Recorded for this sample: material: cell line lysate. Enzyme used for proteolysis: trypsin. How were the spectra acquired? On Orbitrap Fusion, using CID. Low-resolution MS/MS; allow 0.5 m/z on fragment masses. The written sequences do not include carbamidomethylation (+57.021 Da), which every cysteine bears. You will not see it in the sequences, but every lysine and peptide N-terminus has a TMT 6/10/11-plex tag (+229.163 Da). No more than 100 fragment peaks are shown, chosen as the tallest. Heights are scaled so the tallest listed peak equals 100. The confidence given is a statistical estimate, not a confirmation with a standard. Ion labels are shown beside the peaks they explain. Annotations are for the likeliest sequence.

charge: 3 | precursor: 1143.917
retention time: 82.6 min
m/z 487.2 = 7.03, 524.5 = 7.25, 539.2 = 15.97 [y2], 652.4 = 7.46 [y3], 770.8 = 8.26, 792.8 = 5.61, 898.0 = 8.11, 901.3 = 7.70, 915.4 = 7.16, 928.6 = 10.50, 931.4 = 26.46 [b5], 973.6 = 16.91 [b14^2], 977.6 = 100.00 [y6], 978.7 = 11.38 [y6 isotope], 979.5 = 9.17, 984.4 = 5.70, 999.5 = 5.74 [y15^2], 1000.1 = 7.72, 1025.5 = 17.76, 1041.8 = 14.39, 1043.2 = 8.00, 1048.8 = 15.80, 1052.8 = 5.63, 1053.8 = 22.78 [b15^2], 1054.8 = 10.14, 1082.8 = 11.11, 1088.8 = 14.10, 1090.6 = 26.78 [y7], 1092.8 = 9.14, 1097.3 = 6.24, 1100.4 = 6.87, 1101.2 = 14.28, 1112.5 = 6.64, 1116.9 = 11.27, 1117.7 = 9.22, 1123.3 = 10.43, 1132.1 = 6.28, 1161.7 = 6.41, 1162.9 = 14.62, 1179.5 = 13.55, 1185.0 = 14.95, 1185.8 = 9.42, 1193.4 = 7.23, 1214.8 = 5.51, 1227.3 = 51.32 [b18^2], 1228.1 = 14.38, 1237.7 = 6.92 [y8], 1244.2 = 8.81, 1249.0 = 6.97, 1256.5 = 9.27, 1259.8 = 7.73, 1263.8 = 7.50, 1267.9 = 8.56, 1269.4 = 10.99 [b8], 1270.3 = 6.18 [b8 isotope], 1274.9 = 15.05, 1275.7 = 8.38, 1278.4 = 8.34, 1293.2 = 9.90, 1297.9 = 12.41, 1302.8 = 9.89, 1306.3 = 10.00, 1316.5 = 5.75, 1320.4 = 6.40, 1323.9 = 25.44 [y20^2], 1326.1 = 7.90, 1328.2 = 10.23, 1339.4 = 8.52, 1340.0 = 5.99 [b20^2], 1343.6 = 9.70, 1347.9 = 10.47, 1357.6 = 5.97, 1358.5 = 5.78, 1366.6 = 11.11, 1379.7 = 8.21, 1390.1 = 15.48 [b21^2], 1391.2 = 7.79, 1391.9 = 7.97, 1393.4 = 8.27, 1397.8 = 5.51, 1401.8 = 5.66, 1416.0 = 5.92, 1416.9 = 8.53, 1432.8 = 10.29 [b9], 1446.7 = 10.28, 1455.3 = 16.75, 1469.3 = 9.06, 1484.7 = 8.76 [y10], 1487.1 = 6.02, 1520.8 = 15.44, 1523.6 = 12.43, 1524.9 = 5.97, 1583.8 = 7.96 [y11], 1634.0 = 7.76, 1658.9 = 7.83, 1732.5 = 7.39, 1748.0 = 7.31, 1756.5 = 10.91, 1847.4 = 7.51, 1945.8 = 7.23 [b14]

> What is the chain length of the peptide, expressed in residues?
Length: 24 residues.

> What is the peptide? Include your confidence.
MYMEFPQLYNNSVVCSFLPEVIYK
Match confidence: 99%
Alternatives: none found

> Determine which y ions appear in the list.
y2, y3, y6, y7, y8, y10, y11, y15 and y20.

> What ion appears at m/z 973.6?
m/z 973.6 is due to b14^2, that is, the first 14 residues (MYMEFPQLYNNSVV), charge 2+.

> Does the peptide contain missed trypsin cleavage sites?
There are none.